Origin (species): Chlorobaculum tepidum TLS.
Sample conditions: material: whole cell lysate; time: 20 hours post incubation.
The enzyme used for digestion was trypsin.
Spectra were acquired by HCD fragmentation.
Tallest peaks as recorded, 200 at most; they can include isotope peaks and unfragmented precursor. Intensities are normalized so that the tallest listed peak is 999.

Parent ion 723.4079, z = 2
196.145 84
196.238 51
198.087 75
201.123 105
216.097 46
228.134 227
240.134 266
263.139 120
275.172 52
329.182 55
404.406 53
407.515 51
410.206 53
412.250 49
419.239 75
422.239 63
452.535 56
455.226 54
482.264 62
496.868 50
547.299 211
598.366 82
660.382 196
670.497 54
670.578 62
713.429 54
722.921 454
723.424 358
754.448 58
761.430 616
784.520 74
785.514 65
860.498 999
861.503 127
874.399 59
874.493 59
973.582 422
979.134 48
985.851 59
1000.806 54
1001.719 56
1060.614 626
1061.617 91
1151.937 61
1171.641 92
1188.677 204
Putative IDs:
1. GTVQSIVTIQRPF | 99%
PTMs: none | Theoretical neutral mass: 1444.8038 Da | Precursor error: -1.8 ppm | Matched intensity: 68% | Bond coverage: 9 of 12 | Peptide ends: one end was not made by the enzyme
Fragment matches: 198.087 (internal QS-18); 201.123 (internal TV); 216.097 (internal QS); 228.134 (internal VQ); 240.134 (b3-18); 263.139 (y2); 329.182 (internal TVQ); 419.239 (y3); 422.239 (y7-17^2+); 455.226 (b5-18); 547.299 (y4); 660.382 (y5); 761.430 (y6); 860.498 (y7); 861.503 (y7 isotope); 973.582 (y8); 1060.614 (y9); 1061.617 (y9 isotope); 1171.641 (y10-17); 1188.677 (y10)